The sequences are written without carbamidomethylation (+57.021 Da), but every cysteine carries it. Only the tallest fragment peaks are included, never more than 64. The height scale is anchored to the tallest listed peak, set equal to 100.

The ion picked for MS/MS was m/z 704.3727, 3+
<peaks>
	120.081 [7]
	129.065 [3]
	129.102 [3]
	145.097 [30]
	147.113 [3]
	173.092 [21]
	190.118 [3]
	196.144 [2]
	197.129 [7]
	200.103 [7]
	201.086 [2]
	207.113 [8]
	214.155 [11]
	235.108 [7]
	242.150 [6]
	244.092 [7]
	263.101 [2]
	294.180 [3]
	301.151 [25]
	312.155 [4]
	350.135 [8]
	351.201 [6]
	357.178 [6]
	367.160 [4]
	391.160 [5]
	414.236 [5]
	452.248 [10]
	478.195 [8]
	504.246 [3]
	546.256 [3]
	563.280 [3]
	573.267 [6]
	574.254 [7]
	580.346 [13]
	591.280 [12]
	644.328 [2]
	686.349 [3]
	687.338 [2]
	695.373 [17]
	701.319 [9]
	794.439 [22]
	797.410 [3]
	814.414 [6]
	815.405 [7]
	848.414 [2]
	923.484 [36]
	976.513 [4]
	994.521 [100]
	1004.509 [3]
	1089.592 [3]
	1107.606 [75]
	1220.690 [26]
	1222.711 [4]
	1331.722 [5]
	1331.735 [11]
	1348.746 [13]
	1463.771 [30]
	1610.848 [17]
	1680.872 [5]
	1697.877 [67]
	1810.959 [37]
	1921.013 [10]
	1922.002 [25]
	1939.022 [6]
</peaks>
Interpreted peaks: imm F 120.081 | y_1-H2O 129.102 | a_2 145.097 | y_1 147.113 | b_2 173.092 | int(AQ) 200.103 | int(AE) 201.086 | int(SF-CO) 207.113 | int(QI-CO) 214.155 | int(SF) 235.108 | int(QI) 242.150 | int(DQ) 244.092 | int(FD) 263.101 | y_2 294.180 | b_3 301.151 | int(SFD) 350.135 | y_3 351.201 | int(DQL) 357.178 | int(FDQ) 391.160 | b_4 414.236 | y_4 452.248 | int(SFDQ) 478.195 | int(FDQL) 504.246 | y_5 580.346 | y_6 695.373 | y_7 794.439 | y_14-NH3++ 797.410 | y_8 923.484 | y_9-H2O 976.513 | y_9 994.521 | b_9 1004.509 | y_10-H2O 1089.592 | y_10 1107.606 | y_11 1220.690 | y_12-NH3 1331.722 | y_12 1348.746 | y_13 1463.771 | y_14 1610.848 | y_15 1697.877 | y_16 1810.959 | y_17-H2O 1921.013 | y_17-NH3 1922.002 | y_17 1939.022
Possible peptides:
- TAQISFDQLLAEVDKTGFK: 0.99
Modified residues: none
Elemental formula: C95H151N23O31
Monoisotopic mass: 2110.0946 Da
Share of listed intensity explained: 87%
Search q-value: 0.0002
Source protein: Probable arginine--tRNA ligase, cytoplasmic (LOC113497820, A0A7E5VYG1)
Residues: 571-589
Protein's organism: Trichoplusia ni
Observed mass: 2110.096 Da

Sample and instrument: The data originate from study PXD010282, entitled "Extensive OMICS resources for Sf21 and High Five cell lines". The study covers Spodoptera frugiperda and Trichoplusia ni. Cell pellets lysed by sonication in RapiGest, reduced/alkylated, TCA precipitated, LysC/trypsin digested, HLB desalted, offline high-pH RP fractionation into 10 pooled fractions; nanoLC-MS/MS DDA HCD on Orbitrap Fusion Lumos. Recorded for this sample: strain: High Five; material: cells; extract: tryptic peptides, high pH reversed-phase prefractionated; method: MaxQuant Andromeda peak list, HCD FTMS. Digestion was done with trypsin. Processing: isotope clusters collapsed and converted to charge 1; other peaks left as measured.